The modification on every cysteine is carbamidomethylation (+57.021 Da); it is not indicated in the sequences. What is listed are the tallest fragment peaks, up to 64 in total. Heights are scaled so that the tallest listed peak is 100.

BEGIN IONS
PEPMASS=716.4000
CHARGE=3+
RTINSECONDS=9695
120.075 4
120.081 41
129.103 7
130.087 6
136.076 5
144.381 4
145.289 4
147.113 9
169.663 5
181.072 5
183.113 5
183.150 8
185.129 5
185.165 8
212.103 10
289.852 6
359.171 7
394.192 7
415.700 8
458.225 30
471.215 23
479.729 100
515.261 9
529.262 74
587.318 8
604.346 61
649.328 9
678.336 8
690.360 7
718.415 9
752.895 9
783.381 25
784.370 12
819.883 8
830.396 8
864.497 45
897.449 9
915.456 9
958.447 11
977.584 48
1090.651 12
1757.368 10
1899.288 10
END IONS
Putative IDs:
1. (+43.01)-HLANHDVQVILFLPNFVK | 90%
PTMs: carbamylation on the N-terminus
Formula: C101H155N27O25
Error: +4.4 ppm
Explained intensity: 67%
Protein match: Enhancer of mRNA-decapping protein 3 (EDC3, Q96F86)
Position in protein: 356-373
Protein's organism: Homo sapiens
Measured neutral mass: 2146.178 Da
Order not shown by the fragments: L2-V7, F12-L13, P14-V17
Assigned peaks:
  120.081 F immonium
  129.103 y1-H2O
  130.087 y1-NH3
  147.113 y1
  181.072 b1
  185.129 internal LA
  212.103 internal PN
  359.171 internal PNF
  415.700 b7 2+
  471.215 b8-NH3 2+
  479.729 b8 2+
  529.262 b9 2+
  587.318 y5-NH3
  604.346 y5
  830.396 b7
  864.497 y7
  958.447 b8
  977.584 y8

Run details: This one is from Homo sapiens. Recorded for this sample: run type: fraction series; strain: HEK293; material: cells; dose: 250 µg peptide; fraction: 04. Digestion was done with trypsin. Ions fragmented via HCD.